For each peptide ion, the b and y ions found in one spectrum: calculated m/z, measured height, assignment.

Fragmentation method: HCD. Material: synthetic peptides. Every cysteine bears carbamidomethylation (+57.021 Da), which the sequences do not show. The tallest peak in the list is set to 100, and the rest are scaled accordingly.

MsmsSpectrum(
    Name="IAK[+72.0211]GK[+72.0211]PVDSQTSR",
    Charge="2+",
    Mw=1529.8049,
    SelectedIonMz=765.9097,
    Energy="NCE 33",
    msms={175.119: (9, "y1"), 185.128: (2, "b2"), 262.151: (1, "y2"), 363.199: (2, "y3"), 385.245: (16, "b3"), 442.266: (5, "b4"), 445.222: (2, "y8^2"), 545.280: (4, "y9^2"), 578.289: (16, "y5"), 642.382: (2, "b5"), 673.849: (3, "y11^2"), 693.316: (9, "y6"), 792.385: (4, "y7"), 889.437: (100, "y8"), 1089.553: (8, "y9"), 1146.575: (42, "y10"), 1346.691: (5, "y11")}
)

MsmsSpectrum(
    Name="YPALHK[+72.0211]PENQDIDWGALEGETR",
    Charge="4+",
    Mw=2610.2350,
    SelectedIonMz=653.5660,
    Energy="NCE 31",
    msms={175.119: (17, "y1"), 261.123: (13, "b2"), 276.167: (38, "y2"), 332.160: (10, "b3"), 388.201: (1, "y7^2"), 405.209: (10, "y3"), 445.245: (12, "b4"), 462.231: (100, "y4"), 504.761: (1, "b8^2"), 561.783: (2, "b9^2"), 582.303: (10, "b5"), 591.273: (16, "y5"), 612.957: (1, "b15^3"), 625.812: (1, "b10^2"), 677.320: (1, "y17^3"), 681.320: (1, "y12^2"), 683.325: (2, "b11^2"), 704.357: (9, "y6"), 717.344: (3, "b18^3"), 739.867: (1, "b12^2"), 745.350: (1, "y13^2"), 779.366: (1, "b20^3"), 782.420: (1, "b6"), 797.381: (3, "b13^2"), 832.416: (4, "y8"), 918.931: (29, "b15^2"), 1008.515: (1, "b8"), 1075.513: (1, "b18^2"), 1140.548: (1, "y19^2"), 1168.545: (1, "b20^2"), 1489.692: (1, "y13")}
)

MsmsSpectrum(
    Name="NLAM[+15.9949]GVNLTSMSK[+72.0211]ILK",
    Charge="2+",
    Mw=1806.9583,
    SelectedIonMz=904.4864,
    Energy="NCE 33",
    msms={147.113: (11, "y1"), 228.134: (73, "b2"), 260.197: (20, "y2"), 299.171: (49, "b3"), 373.281: (12, "y3"), 446.207: (13, "b4"), 503.228: (6, "b5"), 573.397: (14, "y4"), 602.297: (15, "b6"), 660.429: (23, "y5"), 755.404: (2, "y13^2"), 791.470: (13, "y6"), 829.424: (4, "b8"), 878.502: (45, "y7"), 930.471: (3, "b9"), 979.549: (83, "y8"), 1092.633: (32, "y9"), 1206.676: (100, "y10"), 1305.745: (16, "y11"), 1362.766: (58, "y12"), 1509.802: (17, "y13"), 1580.839: (8, "y14")}
)

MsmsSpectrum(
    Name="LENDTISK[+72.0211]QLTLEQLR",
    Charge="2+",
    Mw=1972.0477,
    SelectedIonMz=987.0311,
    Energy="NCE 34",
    msms={175.119: (17, "y1"), 243.134: (15, "b2"), 288.203: (5, "y2"), 357.177: (5, "b3"), 416.262: (10, "y3"), 472.204: (8, "b4"), 545.304: (15, "y4"), 573.251: (7, "b5"), 658.388: (14, "y5"), 759.436: (30, "y6"), 872.520: (25, "y7"), 973.484: (2, "b8"), 1000.579: (40, "y8"), 1200.695: (30, "y9"), 1287.727: (100, "y10"), 1400.811: (30, "y11"), 1501.858: (12, "y12"), 1616.885: (6, "y13"), 1730.928: (5, "y14")}
)

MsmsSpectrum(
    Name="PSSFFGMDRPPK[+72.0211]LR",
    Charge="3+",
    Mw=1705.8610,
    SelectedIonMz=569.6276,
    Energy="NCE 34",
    msms={175.119: (14, "y1"), 185.092: (12, "b2"), 272.124: (4, "b3"), 288.203: (2, "y2"), 341.716: (1, "y5^2"), 419.193: (1, "b4"), 419.767: (26, "y6^2"), 477.280: (2, "y7^2"), 542.800: (1, "y8^2"), 571.311: (19, "y9^2"), 585.372: (2, "y4"), 644.845: (28, "y10^2"), 682.425: (22, "y5"), 718.379: (19, "y11^2"), 761.895: (62, "y12^2"), 805.411: (100, "y13^2"), 838.526: (1, "y6")}
)

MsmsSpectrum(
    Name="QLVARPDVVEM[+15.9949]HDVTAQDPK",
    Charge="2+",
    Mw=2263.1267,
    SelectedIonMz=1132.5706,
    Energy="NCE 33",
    msms={147.113: (16, "y1"), 242.150: (8, "b2"), 244.166: (100, "y2"), 341.218: (6, "b3"), 359.193: (8, "y3"), 487.251: (9, "y4"), 558.288: (16, "y5"), 568.357: (19, "b5"), 659.336: (17, "y6"), 696.359: (6, "b12^2"), 753.872: (20, "b13^2"), 758.404: (13, "y7"), 780.436: (31, "b7"), 803.406: (12, "b14^2"), 853.930: (9, "b15^2"), 879.505: (10, "b8"), 889.449: (6, "b16^2"), 953.478: (6, "b17^2"), 978.573: (12, "b9"), 1010.991: (45, "b18^2"), 1011.999: (11, "y18^2"), 1107.616: (26, "b10"), 1254.651: (8, "b11"), 1391.710: (6, "b12"), 1506.737: (6, "b13")}
)

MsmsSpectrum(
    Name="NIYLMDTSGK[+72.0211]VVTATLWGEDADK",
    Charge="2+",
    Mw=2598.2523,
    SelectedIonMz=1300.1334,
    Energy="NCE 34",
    msms={147.113: (12, "y1"), 228.134: (88, "b2"), 262.140: (15, "y2"), 333.177: (16, "y3"), 391.198: (100, "b3"), 448.204: (27, "y4"), 504.282: (20, "b4"), 577.246: (12, "y5"), 634.268: (63, "y6"), 635.322: (4, "b5"), 820.347: (53, "y7"), 933.431: (25, "y8"), 1034.479: (24, "y9"), 1105.516: (18, "y10"), 1206.564: (27, "y11"), 1305.632: (20, "y12"), 1404.701: (13, "y13"), 1604.817: (5, "y14"), 1661.838: (6, "y15")}
)

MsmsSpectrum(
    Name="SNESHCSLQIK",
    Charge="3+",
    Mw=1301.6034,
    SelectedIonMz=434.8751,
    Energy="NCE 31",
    msms={147.113: (100, "y1"), 194.631: (2, "y3^2"), 202.082: (48, "b2"), 260.197: (46, "y2"), 331.125: (6, "b3"), 374.705: (6, "y6^2"), 388.255: (10, "y3"), 443.234: (87, "y7^2"), 458.185: (6, "b8^2"), 486.750: (62, "y8^2"), 501.340: (18, "y4"), 551.271: (33, "y9^2"), 555.216: (5, "b5"), 588.372: (32, "y5"), 608.293: (38, "y10^2"), 715.246: (3, "b6"), 748.402: (42, "y6"), 885.461: (4, "y7"), 972.493: (6, "y8")}
)

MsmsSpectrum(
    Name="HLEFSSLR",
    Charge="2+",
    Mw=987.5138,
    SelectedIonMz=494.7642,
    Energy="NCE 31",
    msms={175.119: (55, "y1"), 251.150: (88, "b2"), 288.203: (8, "y2"), 380.193: (10, "b3"), 462.267: (22, "y4"), 527.261: (3, "b4"), 609.336: (33, "y5"), 738.378: (100, "y6"), 851.462: (59, "y7")}
)

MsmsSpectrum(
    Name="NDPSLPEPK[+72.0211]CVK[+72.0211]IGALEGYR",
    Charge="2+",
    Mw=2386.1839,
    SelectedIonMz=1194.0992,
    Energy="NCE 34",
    msms={175.119: (62, "y1"), 230.077: (78, "b2"), 327.130: (37, "b3"), 395.204: (55, "y3"), 637.330: (20, "y5"), 765.389: (100, "y7"), 878.473: (60, "y8"), 1078.589: (37, "y9"), 1177.658: (33, "y10")}
)

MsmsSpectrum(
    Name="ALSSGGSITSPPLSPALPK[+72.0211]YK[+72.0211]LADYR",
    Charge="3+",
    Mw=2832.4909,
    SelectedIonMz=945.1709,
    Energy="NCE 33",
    msms={175.119: (46, "y1"), 185.128: (18, "b2"), 272.160: (7, "b3"), 338.182: (50, "y2"), 453.209: (10, "y3"), 524.246: (8, "y4"), 637.330: (8, "y5"), 649.343: (31, "y9^2"), 837.446: (7, "y6"), 917.501: (8, "b19^2"), 1000.510: (10, "y7"), 1297.679: (100, "y9")}
)

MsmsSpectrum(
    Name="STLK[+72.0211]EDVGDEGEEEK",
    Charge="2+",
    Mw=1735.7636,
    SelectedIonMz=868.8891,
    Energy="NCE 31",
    msms={147.113: (38, "y1"), 189.087: (67, "b2"), 276.155: (31, "y2"), 302.171: (100, "b3"), 502.287: (24, "b4"), 509.240: (5, "b9^2"), 534.241: (14, "y4"), 591.262: (28, "y5"), 631.330: (11, "b5"), 718.307: (22, "y12^2"), 720.305: (22, "y6"), 746.357: (17, "b6"), 835.332: (5, "y7"), 892.353: (77, "y8"), 991.421: (37, "y9"), 1106.448: (66, "y10"), 1235.491: (75, "y11"), 1332.580: (8, "b12"), 1435.607: (23, "y12"), 1548.691: (13, "y13")}
)

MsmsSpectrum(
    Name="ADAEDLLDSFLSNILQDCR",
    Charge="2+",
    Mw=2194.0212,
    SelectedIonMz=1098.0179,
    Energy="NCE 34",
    msms={175.119: (5, "y1"), 187.071: (2, "b2"), 258.108: (4, "b3"), 387.151: (100, "b4"), 502.178: (2, "b5"), 615.262: (2, "b6")}
)

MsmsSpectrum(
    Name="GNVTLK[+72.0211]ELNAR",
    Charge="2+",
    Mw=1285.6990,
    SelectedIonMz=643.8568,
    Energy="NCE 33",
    msms={172.072: (57, "b2"), 175.119: (28, "y1"), 246.156: (7, "y2"), 271.140: (14, "b3"), 360.199: (16, "y3"), 372.188: (12, "b4"), 401.725: (7, "y6^2"), 458.267: (6, "y7^2"), 473.283: (23, "y4"), 485.272: (2, "b5"), 508.790: (2, "y8^2"), 558.325: (1, "y9^2"), 602.326: (54, "y5"), 685.388: (1, "b6"), 802.442: (100, "y6"), 814.430: (1, "b7"), 915.526: (64, "y7"), 1016.573: (94, "y8"), 1115.642: (8, "y9")}
)